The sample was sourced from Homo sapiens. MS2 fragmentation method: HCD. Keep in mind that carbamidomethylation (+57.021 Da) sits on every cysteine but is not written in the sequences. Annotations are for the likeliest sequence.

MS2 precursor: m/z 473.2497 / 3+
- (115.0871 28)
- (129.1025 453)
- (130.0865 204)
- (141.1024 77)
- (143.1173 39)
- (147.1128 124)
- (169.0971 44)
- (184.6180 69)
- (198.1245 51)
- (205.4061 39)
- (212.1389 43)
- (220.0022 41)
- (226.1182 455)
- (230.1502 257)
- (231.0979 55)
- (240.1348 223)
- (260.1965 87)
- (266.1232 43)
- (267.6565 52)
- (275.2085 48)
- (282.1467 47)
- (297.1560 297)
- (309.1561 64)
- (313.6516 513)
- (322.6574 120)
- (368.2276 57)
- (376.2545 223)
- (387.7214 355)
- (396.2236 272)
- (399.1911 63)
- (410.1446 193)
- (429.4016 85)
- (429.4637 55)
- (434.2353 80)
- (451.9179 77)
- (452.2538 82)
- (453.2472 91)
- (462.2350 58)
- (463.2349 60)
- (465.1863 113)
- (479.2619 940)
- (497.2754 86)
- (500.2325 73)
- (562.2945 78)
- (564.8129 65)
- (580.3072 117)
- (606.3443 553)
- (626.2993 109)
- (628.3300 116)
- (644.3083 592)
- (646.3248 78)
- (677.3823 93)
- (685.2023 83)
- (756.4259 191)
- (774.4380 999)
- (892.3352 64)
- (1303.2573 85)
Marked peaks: 147.1128 y1; 275.2085 y2; 376.2545 y3; 606.3443 y5; 677.3823 y6; 774.4380 y7; 387.7214 y7 2+; 226.1182 b2; 297.1560 b3; 396.2236 b4; 497.2754 b5; 644.3083 b6; 129.1025 y1-H2O; 130.0865 y1-NH3; 756.4259 y7-H2O; 479.2619 b5-H2O; 580.3072 b6-CH4SO; 626.2993 b6-H2O; 198.1245 a2; 368.2276 a4; 451.9179 parent-CH4SO 3+; 141.1024 int(PA-CO); 169.0971 int(PA); 212.1389 int(TK-H2O); 230.1502 int(TK); 231.0979 int(TE); 500.2325 int(PATET); 628.3300 int(PATETK); 452.2538 parent-CH4SO 3+ isotope
Peptide candidates:
1. PQAVTM[Oxidation]PATETKK [0.99]
Formula: C60H104N16O21S
Intensity explained: 73%
Protein: Melanoma-associated antigen D2 (MAGED2, Q9UNF1)
Residues: 113-125
Taxon: Homo sapiens